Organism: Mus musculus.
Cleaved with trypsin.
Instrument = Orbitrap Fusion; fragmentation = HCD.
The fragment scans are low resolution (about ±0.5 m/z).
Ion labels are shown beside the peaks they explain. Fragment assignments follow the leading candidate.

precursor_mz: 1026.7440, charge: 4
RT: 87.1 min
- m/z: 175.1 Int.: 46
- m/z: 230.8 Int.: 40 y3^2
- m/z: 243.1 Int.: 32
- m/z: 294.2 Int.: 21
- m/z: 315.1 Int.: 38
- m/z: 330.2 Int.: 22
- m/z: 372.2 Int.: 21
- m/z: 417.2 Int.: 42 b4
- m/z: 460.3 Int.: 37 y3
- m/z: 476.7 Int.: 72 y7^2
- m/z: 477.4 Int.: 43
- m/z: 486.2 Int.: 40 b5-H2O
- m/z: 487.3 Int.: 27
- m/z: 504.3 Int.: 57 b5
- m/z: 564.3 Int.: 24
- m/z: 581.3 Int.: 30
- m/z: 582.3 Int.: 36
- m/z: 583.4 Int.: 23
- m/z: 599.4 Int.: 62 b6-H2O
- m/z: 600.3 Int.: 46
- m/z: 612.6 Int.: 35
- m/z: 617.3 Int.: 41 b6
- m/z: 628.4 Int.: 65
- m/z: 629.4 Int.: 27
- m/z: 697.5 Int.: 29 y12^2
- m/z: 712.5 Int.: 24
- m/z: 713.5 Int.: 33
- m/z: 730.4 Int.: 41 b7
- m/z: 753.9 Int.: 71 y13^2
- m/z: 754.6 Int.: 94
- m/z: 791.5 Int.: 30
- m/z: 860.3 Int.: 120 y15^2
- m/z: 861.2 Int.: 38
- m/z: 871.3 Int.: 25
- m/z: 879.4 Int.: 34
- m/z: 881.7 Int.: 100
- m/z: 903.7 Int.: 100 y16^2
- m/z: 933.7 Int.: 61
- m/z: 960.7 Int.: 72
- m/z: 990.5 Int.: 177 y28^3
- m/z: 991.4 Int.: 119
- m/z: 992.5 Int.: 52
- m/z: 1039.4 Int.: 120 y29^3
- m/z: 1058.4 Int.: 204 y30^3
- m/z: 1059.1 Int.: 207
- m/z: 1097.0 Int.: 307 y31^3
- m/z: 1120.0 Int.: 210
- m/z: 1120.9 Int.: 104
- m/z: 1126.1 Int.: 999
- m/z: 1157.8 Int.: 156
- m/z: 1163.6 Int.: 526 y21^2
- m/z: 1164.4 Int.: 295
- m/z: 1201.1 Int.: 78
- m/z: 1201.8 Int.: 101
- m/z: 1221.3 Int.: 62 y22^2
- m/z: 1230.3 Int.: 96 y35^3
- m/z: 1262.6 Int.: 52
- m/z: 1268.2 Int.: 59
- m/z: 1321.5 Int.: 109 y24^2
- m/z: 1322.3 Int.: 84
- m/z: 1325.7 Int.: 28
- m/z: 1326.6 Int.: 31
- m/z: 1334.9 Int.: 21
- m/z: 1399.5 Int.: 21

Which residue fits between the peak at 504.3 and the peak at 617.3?
gap=113.0; residue=leucine or isoleucine (L/I); residue mass=113.1

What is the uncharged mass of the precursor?
Taking the proton mass 1.00728 off the m/z and then multiplying by 4 gives 4102.947 Da.

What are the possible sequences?
  SSQNSLLSDGFGNGVAEDHNGVLSPDLGLGVDTLYDRER | near certain, 99%

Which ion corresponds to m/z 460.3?
m/z 460.3, ion y3, the last 3 residues (RER), charge 1+.

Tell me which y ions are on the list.
y3, y7, y12, y13, y15, y16, y21, y22, y24, y28, y29, y30, y31 and y35.